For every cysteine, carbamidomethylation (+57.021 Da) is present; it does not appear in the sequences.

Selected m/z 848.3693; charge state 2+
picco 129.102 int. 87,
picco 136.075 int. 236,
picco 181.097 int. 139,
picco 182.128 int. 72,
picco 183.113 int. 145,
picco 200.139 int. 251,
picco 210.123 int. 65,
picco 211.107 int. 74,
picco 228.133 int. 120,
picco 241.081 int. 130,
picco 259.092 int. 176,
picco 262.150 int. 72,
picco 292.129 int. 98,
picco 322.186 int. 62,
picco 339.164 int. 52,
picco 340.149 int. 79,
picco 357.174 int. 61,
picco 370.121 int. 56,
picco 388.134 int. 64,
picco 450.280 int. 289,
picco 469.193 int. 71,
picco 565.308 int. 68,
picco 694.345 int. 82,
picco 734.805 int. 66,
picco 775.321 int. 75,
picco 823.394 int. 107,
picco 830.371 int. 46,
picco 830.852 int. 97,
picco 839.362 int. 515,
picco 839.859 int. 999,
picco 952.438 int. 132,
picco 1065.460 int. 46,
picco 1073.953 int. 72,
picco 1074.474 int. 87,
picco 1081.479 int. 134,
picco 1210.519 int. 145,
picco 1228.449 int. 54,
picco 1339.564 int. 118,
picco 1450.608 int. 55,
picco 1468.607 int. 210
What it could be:
1) QVEEEEEEEDFRK	confident, 99%
Mods: none; Molecular formula: C70H106N18O31; Calculated monoisotopic mass: 1694.7271 Da; Backbone bonds with an ion: 10 of 12; From protein: WD repeat and HMG-box DNA-binding protein 1 (WDHD1, O75717); Location: 827-839; Neutral mass: 1694.724 Da
Matched peaks: 129.102 y1-H2O; 200.139 a2; 210.123 b2-H2O; 211.107 b2-NH3; 228.133 b2; 241.081 internal EE-H2O; 259.092 internal EE; 339.164 b3-H2O; 340.149 b3-NH3; 357.174 b3; 370.121 internal EEE-H2O; 388.134 internal EEE; 450.280 y3; 469.193 b4-NH3; 565.308 y4; 694.345 y5; 734.805 y11++; 775.321 b12++; 823.394 y6; 839.362 precursor-H2O++; 839.859 precursor-NH3++; 952.438 y7; 1081.479 y8; 1210.519 y9; 1228.449 b10-H2O; 1339.564 y10; 1450.608 y11-H2O; 1468.607 y11

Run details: organism=Homo sapiens. Experimental condition: strain: K562; treatment: none (nuclear proteome); extract: nuclear extract, FASP digest; method: label-free, SAX fractionation; fraction: SAX pH 3. Ion dissociation was performed by HCD.